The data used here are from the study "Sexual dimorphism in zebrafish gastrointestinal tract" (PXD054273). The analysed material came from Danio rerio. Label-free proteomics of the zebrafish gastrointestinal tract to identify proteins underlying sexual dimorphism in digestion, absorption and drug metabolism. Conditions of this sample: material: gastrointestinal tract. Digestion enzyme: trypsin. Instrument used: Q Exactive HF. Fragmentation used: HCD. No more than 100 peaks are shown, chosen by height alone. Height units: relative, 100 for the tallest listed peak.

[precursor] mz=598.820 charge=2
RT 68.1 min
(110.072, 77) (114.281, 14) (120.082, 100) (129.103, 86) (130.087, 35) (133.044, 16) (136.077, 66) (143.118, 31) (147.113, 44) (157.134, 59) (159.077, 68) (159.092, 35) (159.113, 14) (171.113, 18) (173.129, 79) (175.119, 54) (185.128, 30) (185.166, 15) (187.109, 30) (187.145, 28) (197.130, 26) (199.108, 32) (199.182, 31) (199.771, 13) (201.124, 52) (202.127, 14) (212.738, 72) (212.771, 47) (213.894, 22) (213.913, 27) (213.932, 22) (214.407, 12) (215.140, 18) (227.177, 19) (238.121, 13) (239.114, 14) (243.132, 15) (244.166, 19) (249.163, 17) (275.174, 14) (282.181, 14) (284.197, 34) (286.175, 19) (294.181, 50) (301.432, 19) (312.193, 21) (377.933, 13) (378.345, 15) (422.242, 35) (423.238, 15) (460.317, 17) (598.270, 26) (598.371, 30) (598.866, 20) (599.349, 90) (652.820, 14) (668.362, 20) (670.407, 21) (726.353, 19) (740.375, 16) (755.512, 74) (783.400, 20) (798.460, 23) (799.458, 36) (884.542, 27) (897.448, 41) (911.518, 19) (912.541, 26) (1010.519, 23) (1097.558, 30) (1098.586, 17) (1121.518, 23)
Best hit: VSLNDFVFQK, 99%
Formula: C56H85N13O16 | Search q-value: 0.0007 | Protein match: Protein kinase C delta type (prkcdb, A0A8M9QDJ7) | Position in protein: 353-362 | Measured neutral mass: 1195.625 Da
Peak assignments:
mz,ion
120.082,Imm-F
129.103,y1-H2O
147.113,y1
897.448,y7
130.087,y1-NH3
422.242,y3
187.109,b2
1097.558,y9
1010.519,y8
783.400,y6
159.113,a2
275.174,y2
282.181,b3-H2O